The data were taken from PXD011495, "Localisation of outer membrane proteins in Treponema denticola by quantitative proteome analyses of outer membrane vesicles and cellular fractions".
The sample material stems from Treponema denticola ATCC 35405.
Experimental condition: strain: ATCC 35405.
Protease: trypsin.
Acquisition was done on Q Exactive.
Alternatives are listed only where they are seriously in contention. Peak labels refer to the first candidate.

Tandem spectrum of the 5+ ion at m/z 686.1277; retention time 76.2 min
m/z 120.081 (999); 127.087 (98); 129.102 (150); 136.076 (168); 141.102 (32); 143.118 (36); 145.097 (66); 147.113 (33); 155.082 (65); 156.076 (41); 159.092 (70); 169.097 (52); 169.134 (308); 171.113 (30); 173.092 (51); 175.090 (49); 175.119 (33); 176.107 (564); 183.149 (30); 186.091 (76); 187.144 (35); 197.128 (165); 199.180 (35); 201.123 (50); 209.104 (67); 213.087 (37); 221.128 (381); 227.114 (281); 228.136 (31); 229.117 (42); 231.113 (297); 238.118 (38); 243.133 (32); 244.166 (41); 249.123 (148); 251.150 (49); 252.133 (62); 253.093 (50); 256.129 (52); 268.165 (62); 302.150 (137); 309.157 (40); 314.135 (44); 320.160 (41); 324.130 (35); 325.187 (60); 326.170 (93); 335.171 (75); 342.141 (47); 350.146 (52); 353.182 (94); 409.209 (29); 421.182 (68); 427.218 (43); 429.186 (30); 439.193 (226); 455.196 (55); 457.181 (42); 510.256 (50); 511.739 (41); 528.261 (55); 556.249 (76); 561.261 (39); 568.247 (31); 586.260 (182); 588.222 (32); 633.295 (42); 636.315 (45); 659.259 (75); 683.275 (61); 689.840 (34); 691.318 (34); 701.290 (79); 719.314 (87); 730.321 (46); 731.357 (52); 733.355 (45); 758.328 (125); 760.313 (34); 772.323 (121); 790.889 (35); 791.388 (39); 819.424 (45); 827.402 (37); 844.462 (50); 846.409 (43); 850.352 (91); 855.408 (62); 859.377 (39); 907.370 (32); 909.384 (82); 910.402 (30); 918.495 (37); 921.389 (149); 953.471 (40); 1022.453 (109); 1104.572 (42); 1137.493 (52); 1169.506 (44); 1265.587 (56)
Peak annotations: y2 = 227.114 | y3 = 342.141 | y4 = 439.193 | y5 = 586.260 | y6 = 701.290 | y7 = 772.323 | y8 = 909.384 | y8++ = 455.196 | y9++ = 511.739 | y10 = 1137.493 | y11 = 1265.587 | y11++ = 633.295 | y12++ = 689.840 | y14++ = 790.889 | y15++ = 855.408 | y17++ = 953.471 | b2 = 249.123 | b3 = 320.160 | b8 = 907.370 | b10 = 1169.506 | y2-H2O = 209.104 | y3-H2O = 324.130 | y4-H2O = 421.182 | y5-H2O = 568.247 | y6-H2O = 683.275 | y13-H2O++ = 731.357 | y15-H2O++ = 846.409 | b2-H2O = 231.113 | b3-H2O = 302.150 | a2 = 221.128 | int(PG-CO) = 127.087 | int(TA-CO) = 145.097 | int(PG) = 155.082 | int(PV-CO) = 169.134 | int(TA) = 173.092 | int(PV) = 197.128 | int(VE-CO) = 201.123 | int(PD) = 213.087 | int(VE) = 229.117 | int(PGT-H2O) = 238.118 | int(LH) = 251.150 | int(PPG) = 252.133 | int(DH) = 253.093 | int(PGT) = 256.129 | int(PVE) = 326.170 | int(PDH) = 350.146 | int(PPGT) = 353.182 | int(TPVE) = 427.218 | int(GFDH) = 457.181 | imm(F) = 120.081 | imm(Y) = 136.076 | y14++ M+1 = 791.388
Top hit: FTAMGFDHVYPPGTPVETTIKDLHADFPDHA (99%)
Theoretical neutral mass: 3425.6027 Da | Mass error: -0.2 ppm | Backbone bonds with an ion: 18 of 30 | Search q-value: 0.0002